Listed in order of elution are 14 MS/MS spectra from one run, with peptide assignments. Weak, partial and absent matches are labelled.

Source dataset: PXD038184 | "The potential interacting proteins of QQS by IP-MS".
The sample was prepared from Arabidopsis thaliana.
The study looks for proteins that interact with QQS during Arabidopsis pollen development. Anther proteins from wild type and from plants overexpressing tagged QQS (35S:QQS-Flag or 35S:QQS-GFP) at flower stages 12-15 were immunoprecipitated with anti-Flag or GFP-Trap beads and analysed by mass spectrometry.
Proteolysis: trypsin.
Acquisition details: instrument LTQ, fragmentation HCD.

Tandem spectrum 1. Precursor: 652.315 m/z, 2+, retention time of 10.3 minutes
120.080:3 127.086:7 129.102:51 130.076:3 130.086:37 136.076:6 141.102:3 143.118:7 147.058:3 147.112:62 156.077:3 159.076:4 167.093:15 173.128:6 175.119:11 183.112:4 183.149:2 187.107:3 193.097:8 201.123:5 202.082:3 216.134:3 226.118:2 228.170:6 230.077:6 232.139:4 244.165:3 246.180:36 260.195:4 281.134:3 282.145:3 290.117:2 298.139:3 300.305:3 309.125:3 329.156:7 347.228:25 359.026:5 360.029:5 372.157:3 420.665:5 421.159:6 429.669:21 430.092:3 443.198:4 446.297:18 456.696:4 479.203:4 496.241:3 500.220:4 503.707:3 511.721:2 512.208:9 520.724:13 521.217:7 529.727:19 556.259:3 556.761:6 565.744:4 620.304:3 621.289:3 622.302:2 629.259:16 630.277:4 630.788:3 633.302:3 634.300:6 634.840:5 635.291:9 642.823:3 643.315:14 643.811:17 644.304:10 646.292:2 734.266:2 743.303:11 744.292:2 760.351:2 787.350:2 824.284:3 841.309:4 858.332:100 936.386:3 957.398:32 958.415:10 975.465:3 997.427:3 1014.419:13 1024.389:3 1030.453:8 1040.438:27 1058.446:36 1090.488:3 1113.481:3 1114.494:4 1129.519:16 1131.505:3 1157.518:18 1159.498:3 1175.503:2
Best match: RD(cam)NGENDVTVK (50%) / (cam)-RDNGENDVTVK (30%) / something unlisted (20%)
The site of the modification is ambiguous.
Fragment annotation, taking the likeliest candidate: {"129.102": "y1-H2O", "130.086": "y1-NH3", "147.112": "y1", "173.128": "VT-CO internal", "183.112": "VT-H2O internal", "201.123": "VT internal", "202.082": "ND-CO internal", "228.170": "y2-H2O", "230.077": "ND internal", "246.180": "y2", "329.156": "b2", "347.228": "y3", "372.157": "b6 2+", "420.665": "b7-H2O 2+", "421.159": "b7-NH3 2+", "429.669": "b7 2+", "443.198": "b3", "446.297": "y4", "479.203": "b8 2+", "500.220": "b4", "520.724": "b9-H2O 2+", "521.217": "b9-NH3 2+", "529.727": "b9 2+", "565.744": "y10-NH3 2+", "629.259": "b5", "643.315": "p-H2O 2+", "643.811": "p-H2O 2+ 13C", "743.303": "b6", "841.309": "b7-NH3", "858.332": "b7", "957.398": "b8", "975.465": "y9", "1030.453": "a9", "1040.438": "b9-H2O", "1058.446": "b9", "1129.519": "y10-H2O", "1157.518": "b10"}

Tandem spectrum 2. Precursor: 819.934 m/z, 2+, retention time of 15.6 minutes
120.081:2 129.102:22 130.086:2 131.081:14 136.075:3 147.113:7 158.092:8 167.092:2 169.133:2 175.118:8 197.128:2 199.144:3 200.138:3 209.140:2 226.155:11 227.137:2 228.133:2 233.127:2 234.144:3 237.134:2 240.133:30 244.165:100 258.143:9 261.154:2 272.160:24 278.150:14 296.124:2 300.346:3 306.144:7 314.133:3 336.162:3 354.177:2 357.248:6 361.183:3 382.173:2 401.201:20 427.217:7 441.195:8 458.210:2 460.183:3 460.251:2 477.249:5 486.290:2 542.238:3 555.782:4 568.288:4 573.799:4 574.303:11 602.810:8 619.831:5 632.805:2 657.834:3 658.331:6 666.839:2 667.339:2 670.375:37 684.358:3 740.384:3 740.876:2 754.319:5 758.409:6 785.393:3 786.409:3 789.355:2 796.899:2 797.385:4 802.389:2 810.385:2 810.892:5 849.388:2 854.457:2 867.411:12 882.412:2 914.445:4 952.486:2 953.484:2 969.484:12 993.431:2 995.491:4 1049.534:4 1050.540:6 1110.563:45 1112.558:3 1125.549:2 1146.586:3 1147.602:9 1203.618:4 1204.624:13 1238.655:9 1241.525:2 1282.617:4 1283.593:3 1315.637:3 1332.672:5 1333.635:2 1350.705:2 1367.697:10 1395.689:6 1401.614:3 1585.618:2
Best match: (cam)-TIEKPVEDPSELPK (65%) / something unlisted (35%)
Fragment annotation: {"129.102": "y1-H2O", "130.086": "y1-NH3", "131.081": "a1", "147.113": "y1", "169.133": "PV-CO internal", "197.128": "PV internal", "226.155": "y2-H2O", "227.137": "y2-NH3", "240.133": "EK-H2O internal", "244.165": "y2", "258.143": "EK internal", "272.160": "b2", "296.124": "PSE-H2O internal", "314.133": "PSE internal", "357.248": "y3", "401.201": "b3", "427.217": "PSEL internal", "441.195": "PVED internal", "486.290": "y4", "555.782": "y10 2+", "568.288": "b10-H2O 2+", "619.831": "y11 2+", "632.805": "b11-H2O 2+", "670.375": "y6", "684.358": "y12 2+", "785.393": "y7", "854.457": "b7", "914.445": "y8", "969.484": "b8", "995.491": "y9-H2O", "1110.563": "y10", "1238.655": "y11", "1282.617": "b11", "1367.697": "y12", "1395.689": "b12"}

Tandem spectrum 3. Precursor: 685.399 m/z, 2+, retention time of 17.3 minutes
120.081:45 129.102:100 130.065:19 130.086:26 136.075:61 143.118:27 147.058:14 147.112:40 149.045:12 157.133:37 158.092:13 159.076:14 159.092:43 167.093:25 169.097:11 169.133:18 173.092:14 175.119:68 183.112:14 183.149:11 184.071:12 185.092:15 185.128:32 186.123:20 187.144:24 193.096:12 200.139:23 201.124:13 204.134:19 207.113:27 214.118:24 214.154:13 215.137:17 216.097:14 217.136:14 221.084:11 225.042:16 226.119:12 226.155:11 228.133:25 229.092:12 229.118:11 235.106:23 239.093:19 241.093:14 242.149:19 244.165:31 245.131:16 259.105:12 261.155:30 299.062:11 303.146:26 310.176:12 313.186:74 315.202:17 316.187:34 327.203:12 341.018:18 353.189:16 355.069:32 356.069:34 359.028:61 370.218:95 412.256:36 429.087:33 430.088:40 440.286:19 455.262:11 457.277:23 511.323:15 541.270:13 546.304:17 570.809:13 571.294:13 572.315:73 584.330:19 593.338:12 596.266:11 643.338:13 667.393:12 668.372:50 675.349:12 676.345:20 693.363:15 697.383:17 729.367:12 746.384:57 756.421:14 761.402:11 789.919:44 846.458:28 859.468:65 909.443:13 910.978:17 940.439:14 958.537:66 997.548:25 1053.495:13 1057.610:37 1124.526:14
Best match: ALQVVLAEC(pam)KPK (75%) / something unlisted (25%)
Fragment annotation: {"129.102": "y1-H2O", "130.086": "y1-NH3", "147.112": "y1", "157.133": "a2", "185.128": "b2", "226.155": "y2-H2O", "244.165": "y2", "313.186": "b3", "327.203": "QVV internal", "412.256": "b4", "440.286": "LQVV internal", "511.323": "b5", "546.304": "y4", "584.330": "y10-H2O 2+", "593.338": "y10 2+", "675.349": "y5", "746.384": "y6", "859.468": "y7", "958.537": "y8", "1057.610": "y9"}

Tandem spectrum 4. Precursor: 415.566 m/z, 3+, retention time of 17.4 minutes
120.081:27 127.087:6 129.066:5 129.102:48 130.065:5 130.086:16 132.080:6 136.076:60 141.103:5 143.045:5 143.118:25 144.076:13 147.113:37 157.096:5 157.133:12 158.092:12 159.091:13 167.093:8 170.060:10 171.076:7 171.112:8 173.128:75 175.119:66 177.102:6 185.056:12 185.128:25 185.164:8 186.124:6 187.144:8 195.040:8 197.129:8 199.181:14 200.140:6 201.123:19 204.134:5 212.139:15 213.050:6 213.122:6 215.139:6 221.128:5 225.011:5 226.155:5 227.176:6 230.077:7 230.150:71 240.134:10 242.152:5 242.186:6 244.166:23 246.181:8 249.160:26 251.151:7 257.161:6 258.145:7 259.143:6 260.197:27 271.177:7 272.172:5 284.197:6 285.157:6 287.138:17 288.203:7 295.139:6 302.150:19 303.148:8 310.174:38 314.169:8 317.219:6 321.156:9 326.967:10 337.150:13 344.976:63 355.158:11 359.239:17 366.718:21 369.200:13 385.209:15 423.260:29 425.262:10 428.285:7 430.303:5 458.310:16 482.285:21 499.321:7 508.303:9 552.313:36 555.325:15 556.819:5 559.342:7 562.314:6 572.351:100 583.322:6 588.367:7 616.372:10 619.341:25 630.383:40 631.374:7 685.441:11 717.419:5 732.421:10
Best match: DNGLLLHIH(cam)R (75%) / something unlisted (25%)
Fragment annotation: {"158.092": "y1-NH3", "175.119": "y1", "213.050": "b2-NH3", "230.077": "b2", "310.174": "y4 2+", "366.718": "y5 2+", "369.200": "y2", "423.260": "y6 2+", "482.285": "y3", "508.303": "y8 2+", "556.819": "y9-NH3 2+", "619.341": "y4", "732.421": "y5"}

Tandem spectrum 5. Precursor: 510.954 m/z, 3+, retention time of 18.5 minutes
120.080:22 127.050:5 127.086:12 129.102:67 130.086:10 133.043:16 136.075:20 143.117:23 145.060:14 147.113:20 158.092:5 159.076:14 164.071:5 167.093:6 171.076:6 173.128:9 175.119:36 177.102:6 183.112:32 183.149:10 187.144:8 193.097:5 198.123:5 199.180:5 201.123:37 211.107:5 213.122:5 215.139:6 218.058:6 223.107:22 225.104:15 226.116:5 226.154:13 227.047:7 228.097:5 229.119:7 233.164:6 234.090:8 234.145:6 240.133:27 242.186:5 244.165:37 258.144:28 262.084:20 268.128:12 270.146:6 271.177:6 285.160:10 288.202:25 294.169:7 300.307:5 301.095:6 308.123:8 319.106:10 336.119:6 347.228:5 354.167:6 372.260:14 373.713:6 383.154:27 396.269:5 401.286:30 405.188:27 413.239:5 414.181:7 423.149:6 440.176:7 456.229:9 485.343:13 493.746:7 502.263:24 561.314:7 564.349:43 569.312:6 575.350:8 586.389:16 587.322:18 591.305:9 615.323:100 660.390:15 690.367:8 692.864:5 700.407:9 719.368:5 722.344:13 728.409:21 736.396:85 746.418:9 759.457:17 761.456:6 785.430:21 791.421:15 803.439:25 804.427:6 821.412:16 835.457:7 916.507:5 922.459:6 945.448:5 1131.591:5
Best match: (fo)-YGRPLLGC(cam)TIKPK (75%) / something unlisted (25%)
Fragment annotation: {"129.102": "y1-H2O", "130.086": "y1-NH3", "133.043": "immonium C(cam)", "136.075": "immonium Y", "147.113": "y1", "164.071": "a1", "226.154": "y2-H2O", "244.165": "y2", "301.095": "GC(cam)T-H2O internal", "319.106": "GC(cam)T internal", "372.260": "y3", "373.713": "y6 2+", "405.188": "b3", "485.343": "y4", "586.389": "y5", "615.323": "b5", "692.864": "b12 2+", "700.407": "a6", "728.409": "b6", "746.418": "y6", "785.430": "b7", "803.439": "y7", "945.448": "b8"}

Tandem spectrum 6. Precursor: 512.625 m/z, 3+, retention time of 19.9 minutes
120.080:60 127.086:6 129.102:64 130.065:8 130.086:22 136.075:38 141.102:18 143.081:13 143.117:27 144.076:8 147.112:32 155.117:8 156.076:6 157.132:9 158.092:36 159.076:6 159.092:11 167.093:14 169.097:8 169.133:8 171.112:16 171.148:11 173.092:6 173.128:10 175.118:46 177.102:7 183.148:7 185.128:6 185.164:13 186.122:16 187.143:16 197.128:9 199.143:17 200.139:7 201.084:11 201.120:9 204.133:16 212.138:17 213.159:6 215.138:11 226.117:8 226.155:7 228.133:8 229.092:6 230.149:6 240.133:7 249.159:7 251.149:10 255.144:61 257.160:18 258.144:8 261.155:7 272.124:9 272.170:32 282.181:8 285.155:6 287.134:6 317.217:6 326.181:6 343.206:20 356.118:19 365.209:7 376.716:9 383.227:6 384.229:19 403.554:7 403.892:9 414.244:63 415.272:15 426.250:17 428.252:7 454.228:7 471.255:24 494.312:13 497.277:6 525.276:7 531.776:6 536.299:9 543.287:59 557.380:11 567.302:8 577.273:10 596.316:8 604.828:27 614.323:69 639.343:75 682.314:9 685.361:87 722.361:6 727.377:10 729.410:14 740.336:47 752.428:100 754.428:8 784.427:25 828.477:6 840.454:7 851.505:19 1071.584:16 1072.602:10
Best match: KGLD(cam)PALVAAEAAPR (60%) / (cam)-KGLDPALVAAEAAPR (10%) / something unlisted (30%)
The site of the modification is ambiguous.
Fragment annotation, taking the likeliest candidate: {"141.102": "b3-H2O 2+", "143.081": "AA internal", "143.117": "GL-CO internal", "157.132": "AL-CO internal", "158.092": "y1-NH3", "169.097": "b2-NH3", "171.112": "GL internal", "175.118": "y1", "185.128": "AL internal", "185.164": "LV-CO internal", "186.122": "b2", "213.159": "LV internal", "240.133": "AAP internal", "255.144": "y2-NH3", "272.124": "AAE internal", "272.170": "y2", "282.181": "b3-NH3", "326.181": "y3-NH3", "343.206": "y3", "376.716": "b7 2+", "414.244": "y4", "426.250": "b8 2+", "454.228": "b4-NH3", "471.255": "b4", "525.276": "y5-H2O", "543.287": "y5", "596.316": "y6-H2O", "614.323": "y6", "639.343": "b6", "685.361": "y7", "752.428": "b7", "784.427": "y8"}

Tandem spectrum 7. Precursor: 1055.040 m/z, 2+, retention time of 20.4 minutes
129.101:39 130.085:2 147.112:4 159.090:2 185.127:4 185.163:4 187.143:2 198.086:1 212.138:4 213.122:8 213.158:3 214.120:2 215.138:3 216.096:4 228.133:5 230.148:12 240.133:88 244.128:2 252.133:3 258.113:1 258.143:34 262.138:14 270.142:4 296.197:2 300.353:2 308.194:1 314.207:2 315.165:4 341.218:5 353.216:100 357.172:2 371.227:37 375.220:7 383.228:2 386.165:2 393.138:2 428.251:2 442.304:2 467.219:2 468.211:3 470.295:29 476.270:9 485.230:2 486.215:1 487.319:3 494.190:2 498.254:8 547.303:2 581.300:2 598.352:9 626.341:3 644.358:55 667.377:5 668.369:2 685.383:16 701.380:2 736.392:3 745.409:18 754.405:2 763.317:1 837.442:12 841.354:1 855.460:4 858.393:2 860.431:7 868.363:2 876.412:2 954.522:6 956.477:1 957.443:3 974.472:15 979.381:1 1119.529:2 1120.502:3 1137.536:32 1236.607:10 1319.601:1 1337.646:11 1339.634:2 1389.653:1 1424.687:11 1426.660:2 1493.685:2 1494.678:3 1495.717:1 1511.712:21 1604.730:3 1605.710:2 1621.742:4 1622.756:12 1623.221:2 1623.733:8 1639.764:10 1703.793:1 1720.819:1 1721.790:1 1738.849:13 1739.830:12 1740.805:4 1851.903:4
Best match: (cam)-VTIVQSSTVYNDTPATIDK (35%) / (cam)-VTIVQSSTVYNDTPATLDK (35%) / something unlisted (30%)
Mass alone cannot separate the I and L versions.
Fragment annotation, taking the likeliest candidate: {"129.101": "a1", "130.085": "y1-NH3", "147.112": "y1", "185.163": "IV-CO internal", "187.143": "TI-CO internal", "198.086": "QS-H2O internal", "213.158": "IV internal", "215.138": "TI internal", "216.096": "QS internal", "228.133": "VQ internal", "230.148": "a2", "240.133": "b2-H2O", "244.128": "y2-H2O", "252.133": "TPA-H2O internal", "258.143": "b2", "262.138": "y2", "270.142": "TPA internal", "296.197": "TIV-H2O internal", "314.207": "TIV internal", "315.165": "VQS internal", "341.218": "IVQ internal", "353.216": "b3-H2O", "371.227": "b3", "375.220": "y3", "383.228": "PATI internal", "393.138": "YND internal", "428.251": "IVQS internal", "470.295": "b4", "476.270": "y4", "498.254": "PATID internal", "547.303": "y5", "598.352": "b5", "626.341": "y6-H2O", "644.358": "y6", "667.377": "b6-H2O", "685.383": "b6", "745.409": "y7", "754.405": "b7-H2O", "855.460": "b8-H2O", "860.431": "y8", "954.522": "b9-H2O", "957.443": "y9-NH3", "974.472": "y9", "1119.529": "y10-H2O", "1120.502": "y10-NH3", "1137.536": "y10", "1236.607": "y11", "1337.646": "y12", "1424.687": "y13", "1494.678": "y14-NH3", "1511.712": "y14", "1622.756": "y15-NH3", "1639.764": "y15", "1720.819": "y16-H2O", "1738.849": "y16"}

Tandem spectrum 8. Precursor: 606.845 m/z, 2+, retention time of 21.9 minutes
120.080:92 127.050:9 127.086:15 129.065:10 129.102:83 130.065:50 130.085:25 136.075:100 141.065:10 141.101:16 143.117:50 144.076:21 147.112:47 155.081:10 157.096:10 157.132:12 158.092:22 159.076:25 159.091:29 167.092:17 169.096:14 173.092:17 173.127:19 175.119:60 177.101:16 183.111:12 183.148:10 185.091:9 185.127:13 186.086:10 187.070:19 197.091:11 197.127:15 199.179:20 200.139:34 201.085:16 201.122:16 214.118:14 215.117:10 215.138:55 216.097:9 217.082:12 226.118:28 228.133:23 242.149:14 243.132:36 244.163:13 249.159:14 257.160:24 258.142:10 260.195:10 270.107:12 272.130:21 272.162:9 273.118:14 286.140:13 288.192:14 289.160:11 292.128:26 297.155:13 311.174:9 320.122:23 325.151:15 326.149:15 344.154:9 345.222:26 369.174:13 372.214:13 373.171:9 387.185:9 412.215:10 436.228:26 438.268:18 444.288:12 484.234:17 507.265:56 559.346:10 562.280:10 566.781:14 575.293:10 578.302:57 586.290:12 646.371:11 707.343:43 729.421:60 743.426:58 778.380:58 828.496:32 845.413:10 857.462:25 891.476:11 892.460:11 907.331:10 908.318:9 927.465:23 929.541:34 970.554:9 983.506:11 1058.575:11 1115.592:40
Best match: ELINPSIE(cam)IK (40%) / something unlisted (60%)
Fragment annotation: {"129.102": "y1-H2O", "130.085": "y1-NH3", "147.112": "y1", "215.138": "a2", "243.132": "b2", "260.195": "y2", "372.214": "y6 2+", "559.346": "y4", "646.371": "y5", "743.426": "y6", "857.462": "y7", "970.554": "y8"}

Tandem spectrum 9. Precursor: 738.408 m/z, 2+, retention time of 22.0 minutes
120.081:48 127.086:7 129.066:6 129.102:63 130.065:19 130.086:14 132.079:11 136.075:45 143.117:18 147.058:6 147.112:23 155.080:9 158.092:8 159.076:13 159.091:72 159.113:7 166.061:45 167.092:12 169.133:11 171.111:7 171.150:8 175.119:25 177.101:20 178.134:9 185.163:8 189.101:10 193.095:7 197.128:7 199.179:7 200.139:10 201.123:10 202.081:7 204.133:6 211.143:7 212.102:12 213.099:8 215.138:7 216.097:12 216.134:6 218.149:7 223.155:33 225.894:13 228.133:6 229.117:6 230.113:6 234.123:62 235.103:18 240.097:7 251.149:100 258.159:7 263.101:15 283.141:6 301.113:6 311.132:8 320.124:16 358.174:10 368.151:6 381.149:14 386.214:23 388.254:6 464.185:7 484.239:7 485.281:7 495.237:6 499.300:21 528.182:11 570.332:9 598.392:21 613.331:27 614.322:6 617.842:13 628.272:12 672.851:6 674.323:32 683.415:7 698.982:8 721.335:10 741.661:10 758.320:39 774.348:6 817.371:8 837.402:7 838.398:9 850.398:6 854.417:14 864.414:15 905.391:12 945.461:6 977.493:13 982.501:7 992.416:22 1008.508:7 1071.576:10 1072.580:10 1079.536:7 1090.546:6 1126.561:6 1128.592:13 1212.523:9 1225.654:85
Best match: LHPGGPFD(cam)PLGLAK (70%) / something unlisted (30%)
Fragment annotation: {"120.081": "immonium F", "129.102": "y1-H2O", "130.086": "y1-NH3", "147.112": "y1", "200.139": "y2-H2O", "201.123": "y2-NH3", "212.102": "PGG internal", "218.149": "y2", "223.155": "a2", "251.149": "b2", "388.254": "y4", "598.392": "y6", "613.331": "y12 2+", "628.272": "PGGPFD(cam) internal", "672.851": "y13-H2O 2+", "1071.576": "y10", "1072.580": "y10 13C", "1128.592": "y11", "1225.654": "y12"}

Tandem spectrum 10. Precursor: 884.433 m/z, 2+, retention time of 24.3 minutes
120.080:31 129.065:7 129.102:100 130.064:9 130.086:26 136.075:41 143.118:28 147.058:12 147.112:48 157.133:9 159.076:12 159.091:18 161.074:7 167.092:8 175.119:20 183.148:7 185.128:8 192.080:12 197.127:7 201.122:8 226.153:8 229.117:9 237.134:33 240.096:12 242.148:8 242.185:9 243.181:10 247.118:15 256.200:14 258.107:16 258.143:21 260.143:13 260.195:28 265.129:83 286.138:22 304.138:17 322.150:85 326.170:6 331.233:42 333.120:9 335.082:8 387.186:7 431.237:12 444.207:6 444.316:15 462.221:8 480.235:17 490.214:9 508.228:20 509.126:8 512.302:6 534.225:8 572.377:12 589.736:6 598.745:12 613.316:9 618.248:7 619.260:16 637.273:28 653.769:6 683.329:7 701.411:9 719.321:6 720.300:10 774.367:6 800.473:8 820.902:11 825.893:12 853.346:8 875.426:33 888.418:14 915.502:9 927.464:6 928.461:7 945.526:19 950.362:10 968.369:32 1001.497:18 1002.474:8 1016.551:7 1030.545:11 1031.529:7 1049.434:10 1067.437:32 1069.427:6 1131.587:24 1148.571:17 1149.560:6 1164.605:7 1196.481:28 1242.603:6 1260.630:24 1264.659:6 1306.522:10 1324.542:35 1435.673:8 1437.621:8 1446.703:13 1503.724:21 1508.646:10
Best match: (fo)-VHGWETDDVEQIAIK (80%) / something unlisted (20%)
Fragment annotation: {"129.102": "y1-H2O", "130.086": "y1-NH3", "147.112": "y1", "157.133": "IA-CO internal", "159.091": "immonium W", "185.128": "IA internal", "201.122": "VE-CO internal", "229.117": "VE internal", "237.134": "a2", "240.096": "EQ-H2O internal", "242.148": "QI internal", "242.185": "y2-H2O", "247.118": "b2-H2O", "258.107": "EQ internal", "260.195": "y2", "265.129": "b2", "304.138": "b3-H2O", "322.150": "b3", "331.233": "y3", "444.316": "y4", "480.235": "a4", "490.214": "b4-H2O", "508.228": "b4", "534.225": "b9 2+", "572.377": "y5", "589.736": "b10-H2O 2+", "598.745": "b10 2+", "619.260": "b5-H2O", "637.273": "b5", "653.769": "b11-H2O 2+", "701.411": "y6", "719.321": "b12 2+", "720.300": "b6-H2O", "820.902": "y14 2+", "853.346": "b7", "875.426": "p-H2O 2+", "915.502": "y8", "950.362": "b8-H2O", "968.369": "b8", "1030.545": "y9", "1049.434": "b9-H2O", "1067.437": "b9", "1131.587": "y10", "1196.481": "b10", "1242.603": "y11-H2O", "1260.630": "y11", "1306.522": "b11-H2O", "1324.542": "b11", "1437.621": "b12", "1446.703": "y12", "1503.724": "y13", "1508.646": "b13"}

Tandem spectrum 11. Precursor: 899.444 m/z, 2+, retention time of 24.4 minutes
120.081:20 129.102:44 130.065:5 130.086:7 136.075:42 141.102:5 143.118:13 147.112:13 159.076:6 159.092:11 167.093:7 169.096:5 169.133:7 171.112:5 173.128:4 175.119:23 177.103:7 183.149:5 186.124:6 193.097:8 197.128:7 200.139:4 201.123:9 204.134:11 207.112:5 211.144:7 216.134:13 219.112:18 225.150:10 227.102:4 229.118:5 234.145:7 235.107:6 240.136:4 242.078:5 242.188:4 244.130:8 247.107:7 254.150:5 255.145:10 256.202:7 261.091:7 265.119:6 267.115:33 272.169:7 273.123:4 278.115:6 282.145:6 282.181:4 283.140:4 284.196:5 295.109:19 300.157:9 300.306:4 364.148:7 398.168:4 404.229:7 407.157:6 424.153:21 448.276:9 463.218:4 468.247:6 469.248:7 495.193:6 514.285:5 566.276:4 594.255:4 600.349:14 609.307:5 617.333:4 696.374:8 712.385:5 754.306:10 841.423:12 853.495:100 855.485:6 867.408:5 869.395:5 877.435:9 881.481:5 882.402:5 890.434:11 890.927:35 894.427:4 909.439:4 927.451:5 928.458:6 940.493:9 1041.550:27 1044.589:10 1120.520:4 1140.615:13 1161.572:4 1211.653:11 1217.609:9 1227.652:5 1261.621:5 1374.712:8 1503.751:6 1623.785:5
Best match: YMEYAVTVETYTLSK (90%)
Formula: C82H124N16O27S; Cleavages seen: 11 of 14
Fragment annotation: {"129.102": "y1-H2O", "130.086": "y1-NH3", "136.075": "immonium Y", "147.112": "y1", "216.134": "y2-H2O", "234.145": "y2", "267.115": "a2", "295.109": "b2", "364.148": "EYA internal", "424.153": "b3", "448.276": "y4", "463.218": "EYAV internal", "495.193": "MEYA internal", "712.385": "y6", "841.423": "y7", "890.434": "p-H2O 2+", "890.927": "p-NH3 2+", "940.493": "y8", "1041.550": "y9", "1140.615": "y10", "1211.653": "y11", "1374.712": "y12", "1503.751": "y13"}

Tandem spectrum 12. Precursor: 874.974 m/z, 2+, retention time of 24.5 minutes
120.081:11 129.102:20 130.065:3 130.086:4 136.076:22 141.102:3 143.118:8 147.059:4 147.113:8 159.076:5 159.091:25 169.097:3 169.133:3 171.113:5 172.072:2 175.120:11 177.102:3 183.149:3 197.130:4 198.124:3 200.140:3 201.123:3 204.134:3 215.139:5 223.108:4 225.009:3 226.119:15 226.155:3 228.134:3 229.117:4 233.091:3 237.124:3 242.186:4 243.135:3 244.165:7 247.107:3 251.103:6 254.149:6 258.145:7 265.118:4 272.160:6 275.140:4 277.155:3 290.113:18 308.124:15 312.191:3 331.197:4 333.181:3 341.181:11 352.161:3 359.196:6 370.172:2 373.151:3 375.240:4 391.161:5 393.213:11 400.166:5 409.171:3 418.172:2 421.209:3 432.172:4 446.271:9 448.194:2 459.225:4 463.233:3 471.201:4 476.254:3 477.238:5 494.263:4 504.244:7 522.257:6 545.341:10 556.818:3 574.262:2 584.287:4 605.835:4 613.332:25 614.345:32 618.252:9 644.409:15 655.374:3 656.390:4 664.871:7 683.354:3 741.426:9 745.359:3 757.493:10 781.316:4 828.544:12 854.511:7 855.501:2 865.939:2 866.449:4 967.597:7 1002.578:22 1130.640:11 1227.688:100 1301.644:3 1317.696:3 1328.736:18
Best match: YSGLTPQC(pam)AIVVATVR (75%) / something unlisted (25%)
Fragment annotation: {"136.076": "immonium Y", "143.118": "GL-CO internal", "171.113": "GL internal", "175.120": "y1", "197.130": "LT-H2O internal", "198.124": "PQ-CO internal", "201.123": "TV internal", "215.139": "LT internal", "223.108": "a2", "226.119": "PQ internal", "233.091": "b2-H2O", "251.103": "b2", "254.149": "GLT-H2O internal", "258.145": "SGL internal", "272.160": "GLT internal", "290.113": "b3-H2O", "308.124": "b3", "312.191": "LTP internal", "375.240": "y3", "393.213": "a4", "400.166": "PQC(pam) internal", "421.209": "b4", "446.271": "y4", "471.201": "PQC(pam)A internal", "494.263": "a5", "504.244": "b5-H2O", "522.257": "b5", "545.341": "y5", "556.818": "y10-H2O 2+", "584.287": "PQC(pam)AI internal", "605.835": "y11-NH3 2+", "614.345": "y11 2+", "644.409": "y6", "664.871": "y12 2+", "683.354": "PQC(pam)AIV internal", "757.493": "y7", "866.449": "p-NH3 2+", "1002.578": "y9", "1130.640": "y10", "1227.688": "y11", "1328.736": "y12"}

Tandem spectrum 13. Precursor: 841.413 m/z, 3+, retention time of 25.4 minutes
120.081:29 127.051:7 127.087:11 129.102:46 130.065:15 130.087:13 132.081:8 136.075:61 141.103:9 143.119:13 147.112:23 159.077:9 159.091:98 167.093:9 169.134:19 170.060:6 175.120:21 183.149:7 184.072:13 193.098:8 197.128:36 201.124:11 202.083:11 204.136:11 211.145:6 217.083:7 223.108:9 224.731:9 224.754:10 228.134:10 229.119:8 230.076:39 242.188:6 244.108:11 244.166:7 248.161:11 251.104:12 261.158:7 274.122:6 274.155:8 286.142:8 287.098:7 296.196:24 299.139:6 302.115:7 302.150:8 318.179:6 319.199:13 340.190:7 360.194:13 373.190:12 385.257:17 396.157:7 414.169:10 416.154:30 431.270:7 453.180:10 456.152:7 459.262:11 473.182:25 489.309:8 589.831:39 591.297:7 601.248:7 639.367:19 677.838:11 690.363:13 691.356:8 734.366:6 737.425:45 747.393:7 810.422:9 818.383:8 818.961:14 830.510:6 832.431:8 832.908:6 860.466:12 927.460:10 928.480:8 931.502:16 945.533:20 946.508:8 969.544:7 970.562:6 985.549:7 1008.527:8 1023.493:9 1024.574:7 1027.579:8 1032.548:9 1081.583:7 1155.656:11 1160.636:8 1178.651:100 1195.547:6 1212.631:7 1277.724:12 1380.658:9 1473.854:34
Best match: NDWGYSYYPVVPGH(cam)EIVGIATK (80%) / NDWGYSYYPVVPGHE(cam)IVGIATK (5%) / something unlisted (15%)
The site of the modification is ambiguous.
Fragment annotation, taking the likeliest candidate: {"129.102": "y1-H2O", "130.087": "y1-NH3", "136.075": "immonium Y", "147.112": "y1", "159.091": "immonium W", "169.134": "PV-CO internal", "197.128": "PV internal", "202.083": "a2", "223.108": "YS-CO internal", "230.076": "b2", "244.108": "WG internal", "248.161": "y2", "251.104": "YS internal", "274.122": "DW-CO internal", "296.196": "PVV internal", "302.115": "DW internal", "319.199": "y3", "360.194": "YPV internal", "396.157": "YSY-H2O internal", "414.169": "YSY internal", "416.154": "b3", "456.152": "b4-NH3", "459.262": "YPVV internal", "473.182": "b4", "489.309": "y5", "589.831": "y11 2+", "639.367": "y12 2+", "690.363": "PGH(cam)EIV internal", "737.425": "y14 2+", "818.961": "y15 2+", "830.510": "y8", "1024.574": "y9", "1081.583": "y10", "1160.636": "y11-H2O", "1178.651": "y11", "1277.724": "y12", "1473.854": "y14"}

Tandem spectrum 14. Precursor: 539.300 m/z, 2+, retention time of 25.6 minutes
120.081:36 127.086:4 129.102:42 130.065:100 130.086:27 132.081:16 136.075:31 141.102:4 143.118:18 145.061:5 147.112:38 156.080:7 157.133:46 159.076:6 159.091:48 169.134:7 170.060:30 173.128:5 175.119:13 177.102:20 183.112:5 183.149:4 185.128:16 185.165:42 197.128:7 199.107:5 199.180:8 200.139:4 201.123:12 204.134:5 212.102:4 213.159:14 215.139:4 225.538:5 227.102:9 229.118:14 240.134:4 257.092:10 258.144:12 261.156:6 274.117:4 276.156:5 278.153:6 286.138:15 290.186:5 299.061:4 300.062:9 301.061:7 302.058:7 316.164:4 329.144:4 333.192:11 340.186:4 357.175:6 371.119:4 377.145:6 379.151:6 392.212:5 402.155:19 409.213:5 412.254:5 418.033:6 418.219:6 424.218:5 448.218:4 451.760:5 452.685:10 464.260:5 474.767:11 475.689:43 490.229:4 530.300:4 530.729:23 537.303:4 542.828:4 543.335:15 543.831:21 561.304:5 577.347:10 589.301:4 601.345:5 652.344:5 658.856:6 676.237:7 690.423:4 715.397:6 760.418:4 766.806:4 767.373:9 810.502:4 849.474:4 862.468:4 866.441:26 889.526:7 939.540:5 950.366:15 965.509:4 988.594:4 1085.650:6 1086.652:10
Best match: (fo)-SLGAAIIYNK (70%) / something unlisted (30%)
Fragment annotation: {"129.102": "y1-H2O", "130.086": "y1-NH3", "136.075": "immonium Y", "147.112": "y1", "201.123": "a2", "229.118": "b2", "258.144": "a3", "261.156": "y2", "286.138": "b3", "357.175": "b4", "424.218": "y3", "530.300": "p-H2O 2+", "537.303": "y4", "849.474": "y8"}